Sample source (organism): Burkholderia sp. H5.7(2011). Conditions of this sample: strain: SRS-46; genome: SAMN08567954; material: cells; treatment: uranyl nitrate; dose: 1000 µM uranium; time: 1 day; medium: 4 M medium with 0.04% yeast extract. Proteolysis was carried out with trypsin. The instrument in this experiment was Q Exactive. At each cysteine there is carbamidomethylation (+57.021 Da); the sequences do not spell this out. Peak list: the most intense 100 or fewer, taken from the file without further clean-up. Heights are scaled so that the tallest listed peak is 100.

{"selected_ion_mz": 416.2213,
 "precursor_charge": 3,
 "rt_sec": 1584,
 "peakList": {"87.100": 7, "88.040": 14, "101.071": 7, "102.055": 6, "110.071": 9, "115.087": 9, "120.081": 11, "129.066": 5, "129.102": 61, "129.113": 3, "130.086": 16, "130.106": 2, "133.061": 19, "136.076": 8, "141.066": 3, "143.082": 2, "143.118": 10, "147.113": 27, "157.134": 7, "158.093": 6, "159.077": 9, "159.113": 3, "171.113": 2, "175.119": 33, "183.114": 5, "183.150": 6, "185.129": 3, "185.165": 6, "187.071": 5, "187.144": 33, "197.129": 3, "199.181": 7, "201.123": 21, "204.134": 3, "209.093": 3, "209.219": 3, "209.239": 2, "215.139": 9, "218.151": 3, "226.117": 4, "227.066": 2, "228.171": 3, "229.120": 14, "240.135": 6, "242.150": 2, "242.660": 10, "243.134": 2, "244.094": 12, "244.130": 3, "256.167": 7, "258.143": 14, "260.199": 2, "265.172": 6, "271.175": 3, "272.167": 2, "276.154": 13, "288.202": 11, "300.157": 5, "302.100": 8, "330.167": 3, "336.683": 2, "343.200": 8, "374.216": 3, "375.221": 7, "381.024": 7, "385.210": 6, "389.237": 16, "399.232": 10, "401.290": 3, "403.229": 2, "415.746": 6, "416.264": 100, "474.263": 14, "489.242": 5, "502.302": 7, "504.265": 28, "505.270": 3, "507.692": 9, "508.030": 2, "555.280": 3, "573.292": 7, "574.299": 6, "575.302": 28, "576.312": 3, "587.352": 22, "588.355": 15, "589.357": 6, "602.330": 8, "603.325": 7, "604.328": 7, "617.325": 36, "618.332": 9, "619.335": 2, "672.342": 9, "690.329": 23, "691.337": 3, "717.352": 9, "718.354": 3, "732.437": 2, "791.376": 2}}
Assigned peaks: 147.11: y1 +K, 276.15: y2 +E, 389.24: y3 +L, 504.27: y4 +D, 575.30: y5 +A, 690.33: y6 +D, 791.38: y7 +T, 228.17: b2 +VK, 343.20: b3 +D, 336.68: b6++ +LTD, 129.10: y1-H2O, 130.09: y1-NH3, 258.14: y2-H2O, 300.16: internal ADL, 302.10: internal DAD, 330.17: internal DLT, 88.04: immonium D, 102.06: immonium E, 130.11: y1-H2O isotope, 505.27: y4 isotope, 691.34: y6 isotope
Leading candidate: VKDLTDADLEK, 0.99
Modified residues: none; Calculated mass: 1245.6452 Da; Precursor error: -2.5 ppm; Matched intensity: 29%; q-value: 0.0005; Observed mass: 1245.642 Da